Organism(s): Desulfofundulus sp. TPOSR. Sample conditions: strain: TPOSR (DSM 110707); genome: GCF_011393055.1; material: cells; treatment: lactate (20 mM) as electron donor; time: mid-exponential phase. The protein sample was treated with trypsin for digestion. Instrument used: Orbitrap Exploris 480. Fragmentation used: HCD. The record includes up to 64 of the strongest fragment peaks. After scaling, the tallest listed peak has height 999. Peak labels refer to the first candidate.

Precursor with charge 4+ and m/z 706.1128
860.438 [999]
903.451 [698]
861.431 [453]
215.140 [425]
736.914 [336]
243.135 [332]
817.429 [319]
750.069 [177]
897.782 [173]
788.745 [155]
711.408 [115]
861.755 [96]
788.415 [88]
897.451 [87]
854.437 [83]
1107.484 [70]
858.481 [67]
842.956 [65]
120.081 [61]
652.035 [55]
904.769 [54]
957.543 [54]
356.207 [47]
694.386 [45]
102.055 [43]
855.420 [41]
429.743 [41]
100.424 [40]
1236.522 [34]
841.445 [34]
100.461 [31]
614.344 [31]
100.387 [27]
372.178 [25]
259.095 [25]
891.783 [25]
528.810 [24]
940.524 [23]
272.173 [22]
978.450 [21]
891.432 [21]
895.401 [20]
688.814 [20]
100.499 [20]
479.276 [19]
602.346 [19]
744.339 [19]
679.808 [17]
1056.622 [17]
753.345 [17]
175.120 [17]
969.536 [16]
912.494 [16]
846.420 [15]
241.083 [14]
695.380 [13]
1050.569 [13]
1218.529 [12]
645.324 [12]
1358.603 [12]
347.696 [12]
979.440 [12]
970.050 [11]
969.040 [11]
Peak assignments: 175.12 is y1 +R, 272.17 is y2 +P, 711.41 is y5 +PWR, 356.21 is y5^2, 858.48 is y6 +F, 429.74 is y6^2, 957.54 is y7 +V, 479.28 is y7^2, 1056.62 is y8 +V, 528.81 is y8^2, 602.35 is y9^2 +F, 736.91 is y12^2 +PAT, 842.96 is y14^2 +PD, 652.04 is y16^3 +LR, 750.07 is y18^3 +MY, 788.42 is y19^3 +D, 817.43 is y20^3 +S, 860.44 is y21^3 +E, 903.45 is y22^3 +E, 243.14 is b2 +IE, 372.18 is b3 +E, 694.39 is y5-NH3, 347.70 is y5-NH3^2, 841.45 is y6-NH3, 940.52 is y7-NH3, 912.49 is y15-NH3^2, 969.04 is y16-NH3^2, 1050.57 is y17-NH3^2, 215.14 is a2, 241.08 is int. EE-H2O, 259.10 is int. EE, 102.06 is immonium E, 120.08 is immonium F, 788.75 is y19^3 M+1, 969.54 is y16-NH3^2 M+1
Best hit: IEESDMYLRPDPATFVVFPWRPR
Est. probability: 0.99
Not ruled out: nothing close
Modifications: none; Share of listed intensity explained: 75%; Bond coverage: 15 of 22; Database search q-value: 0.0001; Precursor neutral mass: 2820.422 Da